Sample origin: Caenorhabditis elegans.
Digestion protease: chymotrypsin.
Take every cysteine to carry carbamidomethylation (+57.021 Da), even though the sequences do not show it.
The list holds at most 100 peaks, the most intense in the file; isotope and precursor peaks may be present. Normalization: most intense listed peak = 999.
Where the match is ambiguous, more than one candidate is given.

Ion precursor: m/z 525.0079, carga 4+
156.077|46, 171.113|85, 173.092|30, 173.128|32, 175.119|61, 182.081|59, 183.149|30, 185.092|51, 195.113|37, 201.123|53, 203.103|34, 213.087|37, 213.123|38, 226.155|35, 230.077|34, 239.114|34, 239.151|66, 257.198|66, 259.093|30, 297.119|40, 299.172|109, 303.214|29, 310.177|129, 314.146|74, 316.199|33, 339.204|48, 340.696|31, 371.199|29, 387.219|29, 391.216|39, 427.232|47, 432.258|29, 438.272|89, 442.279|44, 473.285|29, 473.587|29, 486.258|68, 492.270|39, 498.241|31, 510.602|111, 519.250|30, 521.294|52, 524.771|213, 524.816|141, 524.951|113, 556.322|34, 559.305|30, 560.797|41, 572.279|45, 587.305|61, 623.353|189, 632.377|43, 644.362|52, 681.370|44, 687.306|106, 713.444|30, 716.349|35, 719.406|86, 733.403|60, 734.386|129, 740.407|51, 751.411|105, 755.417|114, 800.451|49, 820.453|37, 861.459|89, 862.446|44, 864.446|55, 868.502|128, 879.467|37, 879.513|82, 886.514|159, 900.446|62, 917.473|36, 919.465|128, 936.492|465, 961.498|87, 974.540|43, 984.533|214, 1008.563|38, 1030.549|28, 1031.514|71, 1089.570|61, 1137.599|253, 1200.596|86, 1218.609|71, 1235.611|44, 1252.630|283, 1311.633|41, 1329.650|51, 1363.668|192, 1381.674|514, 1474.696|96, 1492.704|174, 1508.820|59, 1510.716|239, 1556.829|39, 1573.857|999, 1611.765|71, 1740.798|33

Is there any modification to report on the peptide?
Negative.

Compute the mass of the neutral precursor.
Evaluating 4 × (m/z − 1.00728) gives 2096.002 Da.

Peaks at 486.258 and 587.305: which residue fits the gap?
Observed 101.047, residue mass 101.048, matched to threonine (T).

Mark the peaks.
- 182.081: y1
- 751.411: y5
- 879.513: y6
- 1008.563: y7
- 1137.599: y8
- 1252.630: y9
- 1381.674: y10
- 1510.716: y11
- 1611.765: y12
- 1740.798: y13
- 486.258: b4
- 587.305: b5
- 716.349: b6
- 733.403: y5-H2O
- 734.386: y5-NH3
- 560.797: y8-NH3++
- 1235.611: y9-NH3
- 1363.668: y10-H2O
- 1492.704: y11-H2O
- 339.204: b3-H2O

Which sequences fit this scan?
KVEETEEDEEKRRKEY
Estimated probability: 0.98
Other candidates: -

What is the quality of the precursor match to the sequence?
Against the calculated m/z of 525.0078, the error is +0.1 ppm.

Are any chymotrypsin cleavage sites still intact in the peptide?
No, none.

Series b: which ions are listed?
b4, b5 and b6.